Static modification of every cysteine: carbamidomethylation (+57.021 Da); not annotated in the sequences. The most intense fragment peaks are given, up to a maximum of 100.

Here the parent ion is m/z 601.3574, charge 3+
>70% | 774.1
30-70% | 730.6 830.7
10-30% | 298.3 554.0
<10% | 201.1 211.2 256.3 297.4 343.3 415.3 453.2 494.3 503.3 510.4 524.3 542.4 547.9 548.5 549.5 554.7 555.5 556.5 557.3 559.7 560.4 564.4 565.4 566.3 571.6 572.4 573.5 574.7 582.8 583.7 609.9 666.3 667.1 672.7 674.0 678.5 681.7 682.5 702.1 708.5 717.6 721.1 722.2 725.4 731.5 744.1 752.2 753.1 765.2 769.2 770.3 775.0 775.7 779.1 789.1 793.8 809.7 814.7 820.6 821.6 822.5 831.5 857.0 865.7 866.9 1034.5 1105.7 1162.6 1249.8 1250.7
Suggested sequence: AALSGANVLTLIEK[Label:13C(6)15N(2)]DIR[Label:13C(6)15N(4)]
Estimated confidence: 99%
Formula: C66[13C]12H138N16[15N]6O25
Explained intensity: 66%
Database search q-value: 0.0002
From protein: Prolow-density lipoprotein receptor-related protein 1 (LRP1, Q07954)
Position in protein: 2361-2377
Stretches of unproven order: A6-I12, E13-D15, I16-R17
Peak assignments: 298.3 -> y2, 678.5 -> y5, 702.1 -> y12^2+, 730.6 -> y13^2+, 774.1 -> y14^2+, 830.7 -> y15^2+, 343.3 -> b4, 753.1 -> b15^2+, 765.2 -> y14-H2O^2+, 821.6 -> y15-H2O^2+, 744.1 -> b15-H2O^2+, 554.0 -> b12-H2O^2+ or y15^3+

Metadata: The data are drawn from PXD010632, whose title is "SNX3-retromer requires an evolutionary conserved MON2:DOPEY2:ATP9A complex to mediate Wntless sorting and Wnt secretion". The biological source of the sample is Homo sapiens. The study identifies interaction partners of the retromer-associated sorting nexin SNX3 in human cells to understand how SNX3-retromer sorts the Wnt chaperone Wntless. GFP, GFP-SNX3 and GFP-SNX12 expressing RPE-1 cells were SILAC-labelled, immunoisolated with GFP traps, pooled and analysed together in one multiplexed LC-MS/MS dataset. Sample conditions: strain: RPE-1; material: cell lysate; extract: GFP nanotrap immunoprecipitation; silac channels: GFP (light), GFP-SNX3 (medium), GFP-SNX12 (heavy). enzyme=trypsin. MS/MS on LTQ Orbitrap Velos, fragmentation by CID. Expect fragment mass errors of up to 0.5 m/z.